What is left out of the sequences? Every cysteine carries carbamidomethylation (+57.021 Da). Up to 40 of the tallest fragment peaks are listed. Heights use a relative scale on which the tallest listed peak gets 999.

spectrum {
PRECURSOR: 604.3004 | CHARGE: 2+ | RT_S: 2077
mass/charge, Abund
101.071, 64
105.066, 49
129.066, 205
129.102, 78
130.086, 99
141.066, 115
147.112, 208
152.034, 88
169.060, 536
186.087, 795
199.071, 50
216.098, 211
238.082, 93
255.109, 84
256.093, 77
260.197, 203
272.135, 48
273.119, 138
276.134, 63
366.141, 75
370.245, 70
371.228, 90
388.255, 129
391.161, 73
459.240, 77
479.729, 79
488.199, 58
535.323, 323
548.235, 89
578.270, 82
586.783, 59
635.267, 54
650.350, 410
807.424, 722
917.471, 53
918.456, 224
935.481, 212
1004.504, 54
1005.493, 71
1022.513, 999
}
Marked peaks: none
Sequences that fit: unidentified

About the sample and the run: Material from Prevotella intermedia ATCC 25611 = DSM 20706 was analysed. Recorded for this sample: strain: ATCC 25611; medium: brain-heart infusion and tryptic soy broth with hemin, vitamin K and cysteine; time: 24 h growth. Cleaved with trypsin. Note that the data were acquired on Orbitrap Fusion Lumos with HCD fragmentation.